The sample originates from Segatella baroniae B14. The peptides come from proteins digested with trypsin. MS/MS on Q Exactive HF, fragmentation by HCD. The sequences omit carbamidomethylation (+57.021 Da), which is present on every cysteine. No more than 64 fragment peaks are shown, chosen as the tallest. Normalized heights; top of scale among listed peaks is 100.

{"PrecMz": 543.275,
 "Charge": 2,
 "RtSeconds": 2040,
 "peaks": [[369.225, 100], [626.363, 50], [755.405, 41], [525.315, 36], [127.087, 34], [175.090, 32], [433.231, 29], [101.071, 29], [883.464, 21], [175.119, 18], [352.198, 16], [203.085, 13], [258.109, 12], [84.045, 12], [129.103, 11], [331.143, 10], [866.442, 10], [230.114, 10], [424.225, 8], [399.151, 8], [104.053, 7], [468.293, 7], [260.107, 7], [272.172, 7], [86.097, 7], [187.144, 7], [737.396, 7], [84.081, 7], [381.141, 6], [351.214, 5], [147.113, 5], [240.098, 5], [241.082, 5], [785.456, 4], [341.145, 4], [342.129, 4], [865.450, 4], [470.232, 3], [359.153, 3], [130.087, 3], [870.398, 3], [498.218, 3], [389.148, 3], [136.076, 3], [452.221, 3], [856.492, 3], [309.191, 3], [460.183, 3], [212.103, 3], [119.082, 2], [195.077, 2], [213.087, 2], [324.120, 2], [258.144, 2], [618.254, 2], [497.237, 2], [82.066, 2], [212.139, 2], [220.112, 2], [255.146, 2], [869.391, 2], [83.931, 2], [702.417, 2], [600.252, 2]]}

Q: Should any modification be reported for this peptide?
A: No, none.

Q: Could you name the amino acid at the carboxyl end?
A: Arginine [R].

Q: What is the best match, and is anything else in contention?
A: AMQETGVPPR
Match confidence: secure, 99%

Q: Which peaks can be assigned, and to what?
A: 84.045 immonium E-H2O, 101.071 immonium Q, 104.053 immonium M, 175.090 a(2), 175.119 y(1), 203.085 b(2), 230.114 internal-QE-CO, 240.098 internal-QE-H2O, 255.146 y(2)-NH3, 258.109 internal-QE, 258.144 internal-TGV, 260.107 internal-MQ, 272.172 y(2), 331.143 b(3), 351.214 y(3)-H2O, 352.198 y(3)-NH3, 369.225 y(3), 389.148 internal-MQE, 433.231 y(8)-H2O++, 460.183 b(4), 468.293 y(4), 525.315 y(5), 618.254 b(6), 626.363 y(6), 737.396 y(7)-H2O, 755.405 y(7), 865.450 y(8)-H2O, 866.442 y(8)-NH3, 883.464 y(8)

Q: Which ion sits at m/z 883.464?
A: The signal at m/z 883.464 is annotated y(8): the last 8 residues (QETGVPPR), charge 1+.

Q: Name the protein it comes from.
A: Peptidase T (pepT, D8DUS1), residues 337 to 346.

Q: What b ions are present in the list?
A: b2, b3, b4 and b6.

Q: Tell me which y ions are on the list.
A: y1, y2, y3, y4, y5, y6, y7 and y8.